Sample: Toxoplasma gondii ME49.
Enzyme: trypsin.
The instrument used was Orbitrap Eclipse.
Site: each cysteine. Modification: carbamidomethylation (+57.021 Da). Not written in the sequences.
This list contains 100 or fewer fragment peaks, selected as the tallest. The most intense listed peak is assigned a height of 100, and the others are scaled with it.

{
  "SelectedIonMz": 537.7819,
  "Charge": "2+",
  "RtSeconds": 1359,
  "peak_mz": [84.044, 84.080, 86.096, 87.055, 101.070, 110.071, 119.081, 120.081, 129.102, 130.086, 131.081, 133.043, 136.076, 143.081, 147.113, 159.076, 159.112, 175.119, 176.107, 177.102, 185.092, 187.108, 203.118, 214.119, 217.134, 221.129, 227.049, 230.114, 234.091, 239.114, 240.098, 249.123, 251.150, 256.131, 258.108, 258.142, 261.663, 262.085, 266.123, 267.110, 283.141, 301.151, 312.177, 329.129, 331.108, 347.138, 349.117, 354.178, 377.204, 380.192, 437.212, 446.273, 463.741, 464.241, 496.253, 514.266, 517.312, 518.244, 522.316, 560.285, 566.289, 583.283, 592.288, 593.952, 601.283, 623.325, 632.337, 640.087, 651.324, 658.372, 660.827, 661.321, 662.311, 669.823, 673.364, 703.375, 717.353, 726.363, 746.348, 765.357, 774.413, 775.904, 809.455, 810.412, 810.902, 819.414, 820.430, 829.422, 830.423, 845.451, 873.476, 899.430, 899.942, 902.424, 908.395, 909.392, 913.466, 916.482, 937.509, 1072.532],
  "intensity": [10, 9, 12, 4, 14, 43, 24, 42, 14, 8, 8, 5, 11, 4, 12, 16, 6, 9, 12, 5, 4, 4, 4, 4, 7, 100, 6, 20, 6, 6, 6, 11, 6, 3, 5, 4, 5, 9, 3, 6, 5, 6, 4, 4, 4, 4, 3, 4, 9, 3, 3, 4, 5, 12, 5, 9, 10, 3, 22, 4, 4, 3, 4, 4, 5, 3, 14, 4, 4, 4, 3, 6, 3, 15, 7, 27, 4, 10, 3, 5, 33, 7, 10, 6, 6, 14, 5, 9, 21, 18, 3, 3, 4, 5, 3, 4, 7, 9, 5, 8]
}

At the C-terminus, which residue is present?
Arginine, R.

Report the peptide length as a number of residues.
Peptide length = 12 residues.

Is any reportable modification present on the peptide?
No.

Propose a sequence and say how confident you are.
SAAAAADAAISR - 0.99

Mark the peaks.
y1 175.119, y4 446.273, y5 517.312, y6 632.337, y7 703.375, y8 774.413, y9 845.451, y10 916.482, b2 159.076, b3 230.114, b4 301.151, b4-H2O 283.141, b5-H2O 354.178, a2 131.081, internal AAA 214.119, internal AAD 258.108, immonium L/I 86.096

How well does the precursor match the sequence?
Theory gives m/z 537.7805; the error is then +2.5 ppm.

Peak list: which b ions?
b2, b3 and b4.

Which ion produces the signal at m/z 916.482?
m/z: 916.482 | Ion: y10 | Description: the last 10 residues (AAAADAAISR), charge 1+